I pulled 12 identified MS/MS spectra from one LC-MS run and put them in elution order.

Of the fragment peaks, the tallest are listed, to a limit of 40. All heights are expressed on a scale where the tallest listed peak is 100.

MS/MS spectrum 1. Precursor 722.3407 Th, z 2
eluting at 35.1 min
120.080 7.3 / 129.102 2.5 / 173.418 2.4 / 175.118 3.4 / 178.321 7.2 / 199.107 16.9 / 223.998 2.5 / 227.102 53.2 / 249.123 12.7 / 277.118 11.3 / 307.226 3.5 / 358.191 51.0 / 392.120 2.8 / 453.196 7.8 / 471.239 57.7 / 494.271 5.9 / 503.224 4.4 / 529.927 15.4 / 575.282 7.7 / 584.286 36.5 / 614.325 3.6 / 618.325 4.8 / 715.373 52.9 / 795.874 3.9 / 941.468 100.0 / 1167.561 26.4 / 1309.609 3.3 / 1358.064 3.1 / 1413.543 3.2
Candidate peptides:
#1 FEPEPEPPASSTR: 0.90
Peak annotations:
120.080 7.3 F immonium / 129.102 2.5 none / 173.418 2.4 none / 175.118 3.4 y(1) / 178.321 7.2 none / 199.107 16.9 internal EP-CO / 223.998 2.5 none / 227.102 53.2 internal EP / 249.123 12.7 a(2) / 277.118 11.3 b(2) / 307.226 3.5 none / 358.191 51.0 y(7)²⁺ / 392.120 2.8 none / 453.196 7.8 internal EPEP / 471.239 57.7 y(9)²⁺ / 494.271 5.9 none / 503.224 4.4 none / 529.927 15.4 none / 575.282 7.7 y(11)-H2O²⁺ / 584.286 36.5 y(11)²⁺ / 614.325 3.6 none / 618.325 4.8 y(6) / 715.373 52.9 y(7) / 795.874 3.9 none / 941.468 100.0 y(9) / 1167.561 26.4 y(11) / 1309.609 3.3 none / 1358.064 3.1 none / 1413.543 3.2 none

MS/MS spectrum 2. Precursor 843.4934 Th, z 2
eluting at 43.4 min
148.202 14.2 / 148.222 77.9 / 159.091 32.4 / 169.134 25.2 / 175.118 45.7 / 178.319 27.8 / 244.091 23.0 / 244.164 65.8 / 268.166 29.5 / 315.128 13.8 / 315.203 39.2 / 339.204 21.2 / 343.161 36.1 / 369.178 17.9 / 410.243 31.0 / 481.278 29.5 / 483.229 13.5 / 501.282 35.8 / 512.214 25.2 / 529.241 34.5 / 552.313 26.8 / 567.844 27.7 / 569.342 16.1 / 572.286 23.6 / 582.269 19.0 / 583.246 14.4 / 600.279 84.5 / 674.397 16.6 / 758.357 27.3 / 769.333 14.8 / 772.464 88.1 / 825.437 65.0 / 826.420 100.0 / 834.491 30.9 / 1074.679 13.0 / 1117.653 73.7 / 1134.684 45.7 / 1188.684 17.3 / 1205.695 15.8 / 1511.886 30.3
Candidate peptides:
#1 AAPVAAAPVAAARPSPIR: 0.90
Peak annotations:
148.202 14.2 none / 148.222 77.9 none / 159.091 32.4 none / 169.134 25.2 none / 175.118 45.7 y(1) / 178.319 27.8 none / 244.091 23.0 none / 244.164 65.8 none / 268.166 29.5 internal APV / 315.128 13.8 none / 315.203 39.2 none / 339.204 21.2 b(4) / 343.161 36.1 none / 369.178 17.9 none / 410.243 31.0 b(5) / 481.278 29.5 b(6) / 483.229 13.5 none / 501.282 35.8 none / 512.214 25.2 none / 529.241 34.5 none / 552.313 26.8 b(7) / 567.844 27.7 y(11)²⁺ / 569.342 16.1 y(5) / 572.286 23.6 none / 582.269 19.0 none / 583.246 14.4 none / 600.279 84.5 none / 674.397 16.6 y(14)²⁺ / 758.357 27.3 none / 769.333 14.8 none / 772.464 88.1 y(16)²⁺ / 825.437 65.0 none / 826.420 100.0 none / 834.491 30.9 precursor-H2O²⁺ / 1074.679 13.0 none / 1117.653 73.7 b(13) / 1134.684 45.7 y(11) / 1188.684 17.3 y(12)-NH3 / 1205.695 15.8 y(12) / 1511.886 30.3 b(17)

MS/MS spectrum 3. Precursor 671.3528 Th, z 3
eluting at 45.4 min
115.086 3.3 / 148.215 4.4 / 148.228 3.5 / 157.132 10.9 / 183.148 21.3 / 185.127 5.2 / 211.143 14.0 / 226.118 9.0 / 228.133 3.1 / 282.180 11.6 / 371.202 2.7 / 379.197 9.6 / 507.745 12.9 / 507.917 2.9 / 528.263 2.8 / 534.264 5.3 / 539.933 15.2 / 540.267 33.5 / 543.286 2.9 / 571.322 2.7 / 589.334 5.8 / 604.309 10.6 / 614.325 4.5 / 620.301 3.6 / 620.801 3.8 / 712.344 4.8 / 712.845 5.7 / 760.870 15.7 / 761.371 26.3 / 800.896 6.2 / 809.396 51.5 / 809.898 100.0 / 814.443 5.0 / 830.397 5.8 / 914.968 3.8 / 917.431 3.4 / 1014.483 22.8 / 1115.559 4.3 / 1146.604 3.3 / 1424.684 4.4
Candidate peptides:
#1 AIPLPPPSPQPSSEATAHSK: 0.99
Peak annotations:
115.086 3.3 none / 148.215 4.4 none / 148.228 3.5 none / 157.132 10.9 a(2) / 183.148 21.3 none / 185.127 5.2 b(2) / 211.143 14.0 none / 226.118 9.0 none / 228.133 3.1 none / 282.180 11.6 b(3) / 371.202 2.7 y(3) / 379.197 9.6 internal PPPS / 507.745 12.9 y(10)²⁺ / 507.917 2.9 none / 528.263 2.8 none / 534.264 5.3 none / 539.933 15.2 none / 540.267 33.5 none / 543.286 2.9 y(5) / 571.322 2.7 none / 589.334 5.8 internal PLPPPS / 604.309 10.6 internal PPPSPQ / 614.325 4.5 y(6) / 620.301 3.6 y(12)²⁺ / 620.801 3.8 y(12)²⁺ iso1 / 712.344 4.8 y(14)²⁺ / 712.845 5.7 y(14)²⁺ iso1 / 760.870 15.7 y(15)²⁺ / 761.371 26.3 y(15)²⁺ iso1 / 800.896 6.2 none / 809.396 51.5 y(16)²⁺ / 809.898 100.0 y(16)²⁺ iso1 / 814.443 5.0 none / 830.397 5.8 y(8) / 914.968 3.8 none / 917.431 3.4 y(9) / 1014.483 22.8 y(10) / 1115.559 4.3 none / 1146.604 3.3 none / 1424.684 4.4 none

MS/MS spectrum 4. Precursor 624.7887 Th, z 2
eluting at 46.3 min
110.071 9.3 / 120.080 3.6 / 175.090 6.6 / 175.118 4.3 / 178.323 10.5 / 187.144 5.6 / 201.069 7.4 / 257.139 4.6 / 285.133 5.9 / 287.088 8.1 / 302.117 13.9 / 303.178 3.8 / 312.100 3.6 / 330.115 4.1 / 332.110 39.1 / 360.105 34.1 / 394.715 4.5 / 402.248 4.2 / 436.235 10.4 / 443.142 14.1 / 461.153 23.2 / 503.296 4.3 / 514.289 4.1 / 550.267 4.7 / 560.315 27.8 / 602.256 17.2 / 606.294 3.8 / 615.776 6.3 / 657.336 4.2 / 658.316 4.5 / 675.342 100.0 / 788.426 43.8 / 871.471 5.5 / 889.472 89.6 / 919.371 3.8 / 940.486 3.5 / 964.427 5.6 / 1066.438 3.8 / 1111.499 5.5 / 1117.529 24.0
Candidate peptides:
#1 MC[Nethylmaleimide]TLDGTVQR: 0.99
Peak annotations:
110.071 9.3 none / 120.080 3.6 none / 175.090 6.6 none / 175.118 4.3 y(1) / 178.323 10.5 none / 187.144 5.6 none / 201.069 7.4 none / 257.139 4.6 none / 285.133 5.9 none / 287.088 8.1 none / 302.117 13.9 none / 303.178 3.8 y(2) / 312.100 3.6 none / 330.115 4.1 none / 332.110 39.1 a(2) / 360.105 34.1 b(2) / 394.715 4.5 y(7)²⁺ / 402.248 4.2 y(3) / 436.235 10.4 y(8)-H2O²⁺ / 443.142 14.1 b(3)-H2O / 461.153 23.2 b(3) / 503.296 4.3 y(4) / 514.289 4.1 none / 550.267 4.7 y(9)-H2O²⁺ / 560.315 27.8 y(5) / 602.256 17.2 none / 606.294 3.8 none / 615.776 6.3 none / 657.336 4.2 y(6)-H2O / 658.316 4.5 y(6)-NH3 / 675.342 100.0 y(6) / 788.426 43.8 y(7) / 871.471 5.5 y(8)-H2O / 889.472 89.6 y(8) / 919.371 3.8 none / 940.486 3.5 none / 964.427 5.6 none / 1066.438 3.8 none / 1111.499 5.5 none / 1117.529 24.0 y(9)

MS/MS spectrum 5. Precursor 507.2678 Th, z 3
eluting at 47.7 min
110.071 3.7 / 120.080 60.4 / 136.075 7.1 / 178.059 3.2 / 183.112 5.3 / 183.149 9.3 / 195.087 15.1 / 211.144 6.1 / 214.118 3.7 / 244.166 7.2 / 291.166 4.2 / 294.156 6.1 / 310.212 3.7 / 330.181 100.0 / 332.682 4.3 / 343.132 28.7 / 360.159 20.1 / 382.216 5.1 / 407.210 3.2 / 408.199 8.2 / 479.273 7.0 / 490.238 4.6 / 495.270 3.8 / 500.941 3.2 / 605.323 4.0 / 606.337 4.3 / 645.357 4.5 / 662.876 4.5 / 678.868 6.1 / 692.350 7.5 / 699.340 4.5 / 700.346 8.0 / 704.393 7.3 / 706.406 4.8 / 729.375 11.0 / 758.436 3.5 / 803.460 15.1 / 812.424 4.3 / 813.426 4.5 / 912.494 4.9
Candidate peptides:
#1 YSRVWVDEQIPK: 0.90
Peak annotations:
110.071 3.7 none / 120.080 60.4 none / 136.075 7.1 Y immonium / 178.059 3.2 none / 183.112 5.3 none / 183.149 9.3 none / 195.087 15.1 none / 211.144 6.1 none / 214.118 3.7 none / 244.166 7.2 y(2) / 291.166 4.2 none / 294.156 6.1 none / 310.212 3.7 none / 330.181 100.0 none / 332.682 4.3 none / 343.132 28.7 none / 360.159 20.1 none / 382.216 5.1 none / 407.210 3.2 none / 408.199 8.2 none / 479.273 7.0 none / 490.238 4.6 none / 495.270 3.8 none / 500.941 3.2 none / 605.323 4.0 none / 606.337 4.3 none / 645.357 4.5 none / 662.876 4.5 none / 678.868 6.1 y(11)²⁺ / 692.350 7.5 b(5) / 699.340 4.5 none / 700.346 8.0 none / 704.393 7.3 none / 706.406 4.8 none / 729.375 11.0 y(6) / 758.436 3.5 none / 803.460 15.1 none / 812.424 4.3 none / 813.426 4.5 none / 912.494 4.9 none
Probably mixed in: GHVNVVVIGHVDSGK/3 at m/z 506.28, with 195.087 b(2) | 291.166 y(3) | 294.156 b(3) | 408.199 b(4) | 606.337 b(6) | 699.340 y(7) | 812.424 y(8)

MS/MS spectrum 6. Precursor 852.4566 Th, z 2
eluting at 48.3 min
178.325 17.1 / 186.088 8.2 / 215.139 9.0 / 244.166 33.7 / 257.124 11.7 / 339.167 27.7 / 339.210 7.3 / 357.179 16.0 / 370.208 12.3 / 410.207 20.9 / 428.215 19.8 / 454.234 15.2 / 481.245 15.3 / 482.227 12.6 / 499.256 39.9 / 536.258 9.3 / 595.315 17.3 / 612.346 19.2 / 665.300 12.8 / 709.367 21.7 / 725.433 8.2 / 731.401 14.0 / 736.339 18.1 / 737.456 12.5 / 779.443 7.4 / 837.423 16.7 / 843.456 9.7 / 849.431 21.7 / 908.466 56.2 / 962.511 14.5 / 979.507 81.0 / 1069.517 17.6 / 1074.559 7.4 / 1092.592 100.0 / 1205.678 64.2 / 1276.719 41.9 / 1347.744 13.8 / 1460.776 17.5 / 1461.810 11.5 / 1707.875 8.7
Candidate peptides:
#1 ELNAAILAAQGHAAEPK: 0.99
Peak annotations:
178.325 17.1 none / 186.088 8.2 internal NA / 215.139 9.0 a(2) / 244.166 33.7 y(2) / 257.124 11.7 internal NAA / 339.167 27.7 b(3)-H2O / 339.210 7.3 none / 357.179 16.0 b(3) / 370.208 12.3 none / 410.207 20.9 b(4)-H2O / 428.215 19.8 b(4) / 454.234 15.2 none / 481.245 15.3 b(5)-H2O / 482.227 12.6 b(5)-NH3 / 499.256 39.9 b(5) / 536.258 9.3 none / 595.315 17.3 b(12)²⁺ / 612.346 19.2 b(6) / 665.300 12.8 none / 709.367 21.7 y(7) / 725.433 8.2 b(7) / 731.401 14.0 y(15)²⁺ / 736.339 18.1 none / 737.456 12.5 none / 779.443 7.4 b(8)-NH3 / 837.423 16.7 y(8) / 843.456 9.7 precursor-H2O²⁺ / 849.431 21.7 none / 908.466 56.2 y(9) / 962.511 14.5 none / 979.507 81.0 y(10) / 1069.517 17.6 none / 1074.559 7.4 y(11)-H2O / 1092.592 100.0 y(11) / 1205.678 64.2 y(12) / 1276.719 41.9 y(13) / 1347.744 13.8 y(14) / 1460.776 17.5 b(15) / 1461.810 11.5 y(15) / 1707.875 8.7 none

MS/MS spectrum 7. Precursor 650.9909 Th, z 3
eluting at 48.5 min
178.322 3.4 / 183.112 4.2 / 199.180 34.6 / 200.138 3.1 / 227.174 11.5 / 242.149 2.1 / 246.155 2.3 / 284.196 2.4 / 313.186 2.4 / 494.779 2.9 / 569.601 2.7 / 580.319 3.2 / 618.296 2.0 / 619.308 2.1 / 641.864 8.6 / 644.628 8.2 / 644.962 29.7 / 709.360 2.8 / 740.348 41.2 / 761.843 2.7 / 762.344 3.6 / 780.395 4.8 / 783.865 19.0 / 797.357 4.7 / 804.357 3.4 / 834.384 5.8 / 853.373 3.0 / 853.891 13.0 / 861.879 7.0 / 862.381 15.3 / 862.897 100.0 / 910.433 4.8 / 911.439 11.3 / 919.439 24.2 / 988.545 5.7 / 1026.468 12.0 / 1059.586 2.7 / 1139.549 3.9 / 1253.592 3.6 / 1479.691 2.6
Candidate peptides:
#1 ILGTSPENIDMAENRYK: 0.99
Peak annotations:
178.322 3.4 none / 183.112 4.2 none / 199.180 34.6 a(2) / 200.138 3.1 none / 227.174 11.5 b(2) / 242.149 2.1 none / 246.155 2.3 none / 284.196 2.4 b(3) / 313.186 2.4 none / 494.779 2.9 none / 569.601 2.7 none / 580.319 3.2 y(4) / 618.296 2.0 y(10)-H2O²⁺ / 619.308 2.1 none / 641.864 8.6 none / 644.628 8.2 none / 644.962 29.7 none / 709.360 2.8 y(5) / 740.348 41.2 y(12)²⁺ / 761.843 2.7 none / 762.344 3.6 none / 780.395 4.8 y(6) / 783.865 19.0 y(13)²⁺ / 797.357 4.7 none / 804.357 3.4 none / 834.384 5.8 y(14)²⁺ / 853.373 3.0 none / 853.891 13.0 y(15)-H2O²⁺ / 861.879 7.0 none / 862.381 15.3 none / 862.897 100.0 y(15)²⁺ / 910.433 4.8 y(16)-H2O²⁺ / 911.439 11.3 y(7) / 919.439 24.2 y(16)²⁺ / 988.545 5.7 none / 1026.468 12.0 y(8) / 1059.586 2.7 none / 1139.549 3.9 y(9) / 1253.592 3.6 y(10) / 1479.691 2.6 y(12)

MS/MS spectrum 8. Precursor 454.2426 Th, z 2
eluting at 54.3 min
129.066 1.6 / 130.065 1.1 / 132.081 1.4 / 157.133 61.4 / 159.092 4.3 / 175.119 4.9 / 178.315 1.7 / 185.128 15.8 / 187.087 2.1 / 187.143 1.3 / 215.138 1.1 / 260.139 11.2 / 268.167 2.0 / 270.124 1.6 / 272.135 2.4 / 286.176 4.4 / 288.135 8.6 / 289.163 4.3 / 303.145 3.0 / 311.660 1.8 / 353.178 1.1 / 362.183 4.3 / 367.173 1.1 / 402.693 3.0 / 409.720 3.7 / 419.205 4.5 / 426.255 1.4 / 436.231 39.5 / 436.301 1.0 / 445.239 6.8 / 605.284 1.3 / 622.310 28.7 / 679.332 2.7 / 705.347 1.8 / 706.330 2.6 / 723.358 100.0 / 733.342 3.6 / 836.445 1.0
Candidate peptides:
#1 AITWFNR: 0.99
Peak annotations:
129.066 1.6 none / 130.065 1.1 none / 132.081 1.4 none / 157.133 61.4 a(2) / 159.092 4.3 W immonium / 175.119 4.9 y(1) / 178.315 1.7 none / 185.128 15.8 b(2) / 187.087 2.1 none / 187.143 1.3 internal IT-CO / 215.138 1.1 internal IT / 260.139 11.2 internal TW-CO / 268.167 2.0 b(3)-H2O / 270.124 1.6 internal TW-H2O / 272.135 2.4 y(2)-NH3 / 286.176 4.4 b(3) / 288.135 8.6 internal TW / 289.163 4.3 y(2) / 303.145 3.0 y(4)-NH3²⁺ / 311.660 1.8 y(4)²⁺ / 353.178 1.1 y(5)-H2O²⁺ / 362.183 4.3 y(5)²⁺ / 367.173 1.1 none / 402.693 3.0 none / 409.720 3.7 y(6)-H2O²⁺ / 419.205 4.5 y(3)-NH3 / 426.255 1.4 none / 436.231 39.5 y(3) / 436.301 1.0 none / 445.239 6.8 precursor-H2O²⁺ / 605.284 1.3 y(4)-NH3 / 622.310 28.7 y(4) / 679.332 2.7 none / 705.347 1.8 y(5)-H2O / 706.330 2.6 y(5)-NH3 / 723.358 100.0 y(5) / 733.342 3.6 none / 836.445 1.0 y(6)

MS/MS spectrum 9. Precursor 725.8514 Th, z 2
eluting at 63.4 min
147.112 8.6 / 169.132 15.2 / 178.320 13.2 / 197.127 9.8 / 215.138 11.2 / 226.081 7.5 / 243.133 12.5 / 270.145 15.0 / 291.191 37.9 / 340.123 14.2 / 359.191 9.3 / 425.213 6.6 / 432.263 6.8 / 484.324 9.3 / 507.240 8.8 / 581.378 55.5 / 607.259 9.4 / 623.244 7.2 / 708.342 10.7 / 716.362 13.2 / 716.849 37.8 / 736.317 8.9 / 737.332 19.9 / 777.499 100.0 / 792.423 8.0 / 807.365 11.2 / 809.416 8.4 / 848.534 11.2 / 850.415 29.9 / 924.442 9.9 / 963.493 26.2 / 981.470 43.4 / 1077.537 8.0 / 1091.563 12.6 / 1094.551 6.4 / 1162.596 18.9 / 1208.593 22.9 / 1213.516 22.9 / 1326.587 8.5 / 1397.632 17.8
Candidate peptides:
#1 QNGGLGDTEFWVK: 0.99
Peak annotations:
147.112 8.6 y(1) / 169.132 15.2 none / 178.320 13.2 none / 197.127 9.8 none / 215.138 11.2 none / 226.081 7.5 b(2)-NH3 / 243.133 12.5 none / 270.145 15.0 none / 291.191 37.9 none / 340.123 14.2 b(4)-NH3 / 359.191 9.3 none / 425.213 6.6 none / 432.263 6.8 y(3) / 484.324 9.3 none / 507.240 8.8 none / 581.378 55.5 none / 607.259 9.4 none / 623.244 7.2 none / 708.342 10.7 none / 716.362 13.2 none / 716.849 37.8 precursor-H2O²⁺ / 736.317 8.9 none / 737.332 19.9 none / 777.499 100.0 none / 792.423 8.0 none / 807.365 11.2 none / 809.416 8.4 y(6) / 848.534 11.2 none / 850.415 29.9 none / 924.442 9.9 y(7) / 963.493 26.2 none / 981.470 43.4 y(8) / 1077.537 8.0 y(9)-NH3 / 1091.563 12.6 none / 1094.551 6.4 y(9) / 1162.596 18.9 none / 1208.593 22.9 y(11) / 1213.516 22.9 none / 1326.587 8.5 none / 1397.632 17.8 none
Probably mixed in: IENYAPHSDGELAPVPPLVR/3 at m/z 725.38, with 243.133 b(2) | 484.324 y(4) | 581.378 y(5) | 777.499 y(7) | 848.534 y(8) | 1213.516 b(11) | 1326.587 b(12) | 1397.632 b(13)

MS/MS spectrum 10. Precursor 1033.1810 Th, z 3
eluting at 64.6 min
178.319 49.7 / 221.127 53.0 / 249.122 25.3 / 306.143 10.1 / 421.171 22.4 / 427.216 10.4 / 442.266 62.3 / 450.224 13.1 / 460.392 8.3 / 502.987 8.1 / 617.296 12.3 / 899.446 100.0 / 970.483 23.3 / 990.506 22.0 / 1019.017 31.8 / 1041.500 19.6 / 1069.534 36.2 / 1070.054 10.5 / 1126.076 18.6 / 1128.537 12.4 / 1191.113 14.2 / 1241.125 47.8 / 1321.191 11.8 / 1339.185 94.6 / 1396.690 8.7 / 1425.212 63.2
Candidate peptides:
#1 TFGDPVTELTGPREPLASTSAAPSGSEPPTK: 0.90
Peak annotations:
178.319 49.7 none / 221.127 53.0 a(2) / 249.122 25.3 b(2) / 306.143 10.1 b(3) / 421.171 22.4 b(4) / 427.216 10.4 internal PVTE / 442.266 62.3 y(4) / 450.224 13.1 y(9)²⁺ / 460.392 8.3 none / 502.987 8.1 none / 617.296 12.3 b(6) / 899.446 100.0 y(9) / 970.483 23.3 y(10) / 990.506 22.0 y(20)²⁺ / 1019.017 31.8 y(21)²⁺ / 1041.500 19.6 y(11) / 1069.534 36.2 y(22)²⁺ / 1070.054 10.5 none / 1126.076 18.6 y(23)²⁺ / 1128.537 12.4 y(12) / 1191.113 14.2 none / 1241.125 47.8 y(25)²⁺ / 1321.191 11.8 none / 1339.185 94.6 y(27)²⁺ / 1396.690 8.7 y(28)²⁺ / 1425.212 63.2 y(29)²⁺

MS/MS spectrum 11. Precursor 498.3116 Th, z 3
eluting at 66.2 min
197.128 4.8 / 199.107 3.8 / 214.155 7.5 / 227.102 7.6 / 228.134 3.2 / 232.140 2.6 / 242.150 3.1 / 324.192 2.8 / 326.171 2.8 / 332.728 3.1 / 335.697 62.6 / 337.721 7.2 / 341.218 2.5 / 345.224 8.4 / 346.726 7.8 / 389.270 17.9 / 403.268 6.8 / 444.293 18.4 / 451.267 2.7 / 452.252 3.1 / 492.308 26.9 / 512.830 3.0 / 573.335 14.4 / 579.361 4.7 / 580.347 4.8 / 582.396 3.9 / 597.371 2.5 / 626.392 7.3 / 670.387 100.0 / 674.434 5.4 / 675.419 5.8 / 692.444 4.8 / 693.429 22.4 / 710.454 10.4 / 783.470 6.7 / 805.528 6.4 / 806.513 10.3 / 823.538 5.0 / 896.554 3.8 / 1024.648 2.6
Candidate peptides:
#1 QLVQKLIPEVIGR: 0.99
Protein match: Small ribosomal subunit protein eS1 (RPS1, A0A0K3CND8)
Peak annotations:
197.128 4.8 none / 199.107 3.8 internal PE-CO / 214.155 7.5 a(2) / 227.102 7.6 internal PE / 228.134 3.2 internal VQ / 232.140 2.6 y(2) / 242.150 3.1 b(2) / 324.192 2.8 b(3)-NH3 / 326.171 2.8 internal PEV / 332.728 3.1 none / 335.697 62.6 y(6)²⁺ / 337.721 7.2 none / 341.218 2.5 b(3) / 345.224 8.4 y(3) / 346.726 7.8 b(6)-H2O²⁺ / 389.270 17.9 none / 403.268 6.8 b(7)-H2O²⁺ / 444.293 18.4 y(4) / 451.267 2.7 b(4)-H2O / 452.252 3.1 b(4)-NH3 / 492.308 26.9 precursor-H2O³⁺ / 512.830 3.0 y(9)²⁺ / 573.335 14.4 y(5) / 579.361 4.7 b(5)-H2O / 580.347 4.8 b(5)-NH3 / 582.396 3.9 none / 597.371 2.5 b(5) / 626.392 7.3 y(11)²⁺ / 670.387 100.0 y(6) / 674.434 5.4 none / 675.419 5.8 none / 692.444 4.8 b(6)-H2O / 693.429 22.4 b(6)-NH3 / 710.454 10.4 b(6) / 783.470 6.7 y(7) / 805.528 6.4 b(7)-H2O / 806.513 10.3 b(7)-NH3 / 823.538 5.0 b(7) / 896.554 3.8 y(8) / 1024.648 2.6 y(9)

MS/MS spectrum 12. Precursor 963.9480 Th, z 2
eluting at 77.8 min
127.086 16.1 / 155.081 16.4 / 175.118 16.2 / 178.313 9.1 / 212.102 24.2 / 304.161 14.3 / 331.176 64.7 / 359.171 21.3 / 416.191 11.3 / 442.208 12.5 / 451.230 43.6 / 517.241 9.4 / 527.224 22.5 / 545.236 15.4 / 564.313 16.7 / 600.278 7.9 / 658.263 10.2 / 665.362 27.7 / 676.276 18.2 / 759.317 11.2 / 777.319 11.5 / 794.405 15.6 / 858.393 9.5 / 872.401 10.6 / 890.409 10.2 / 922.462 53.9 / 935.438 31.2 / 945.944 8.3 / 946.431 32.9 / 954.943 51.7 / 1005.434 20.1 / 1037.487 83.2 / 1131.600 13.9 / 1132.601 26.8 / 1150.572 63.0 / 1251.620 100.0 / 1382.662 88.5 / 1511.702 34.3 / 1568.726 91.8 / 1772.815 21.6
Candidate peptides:
#1 GPGFGEMTLDQETIFER: 0.85
#2 GPGFGEMTIDQETIFER: 0.10
Leucine and isoleucine cannot be told apart here.
Peak annotations, taking the likeliest candidate:
127.086 16.1 a(2) / 155.081 16.4 b(2) / 175.118 16.2 y(1) / 178.313 9.1 none / 212.102 24.2 b(3) / 304.161 14.3 y(2) / 331.176 64.7 a(4) / 359.171 21.3 b(4) / 416.191 11.3 b(5) / 442.208 12.5 none / 451.230 43.6 y(3) / 517.241 9.4 a(6) / 527.224 22.5 b(6)-H2O / 545.236 15.4 b(6) / 564.313 16.7 y(4) / 600.278 7.9 none / 658.263 10.2 b(7)-H2O / 665.362 27.7 y(5) / 676.276 18.2 b(7) / 759.317 11.2 b(8)-H2O / 777.319 11.5 b(8) / 794.405 15.6 y(6) / 858.393 9.5 y(14)²⁺ / 872.401 10.6 b(9)-H2O / 890.409 10.2 b(9) / 922.462 53.9 y(7) / 935.438 31.2 y(16)²⁺ / 945.944 8.3 none / 946.431 32.9 none / 954.943 51.7 precursor-H2O²⁺ / 1005.434 20.1 b(10) / 1037.487 83.2 y(8) / 1131.600 13.9 none / 1132.601 26.8 none / 1150.572 63.0 y(9) / 1251.620 100.0 y(10) / 1382.662 88.5 y(11) / 1511.702 34.3 y(12) / 1568.726 91.8 y(13) / 1772.815 21.6 y(15)

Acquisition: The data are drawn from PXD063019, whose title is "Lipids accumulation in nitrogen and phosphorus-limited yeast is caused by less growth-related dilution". The study covers Yarrowia lipolytica and Rhodotorula toruloides. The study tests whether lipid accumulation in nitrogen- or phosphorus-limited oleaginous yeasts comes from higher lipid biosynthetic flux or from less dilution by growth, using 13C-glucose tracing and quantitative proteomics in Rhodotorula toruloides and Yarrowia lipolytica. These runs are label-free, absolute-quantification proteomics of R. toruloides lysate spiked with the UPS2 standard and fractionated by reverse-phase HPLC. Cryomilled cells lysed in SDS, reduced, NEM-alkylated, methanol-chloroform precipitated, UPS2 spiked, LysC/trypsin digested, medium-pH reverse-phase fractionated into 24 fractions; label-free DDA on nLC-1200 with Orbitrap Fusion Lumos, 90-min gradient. Cleavage enzyme: trypsin. Fragmentation was carried out by HCD.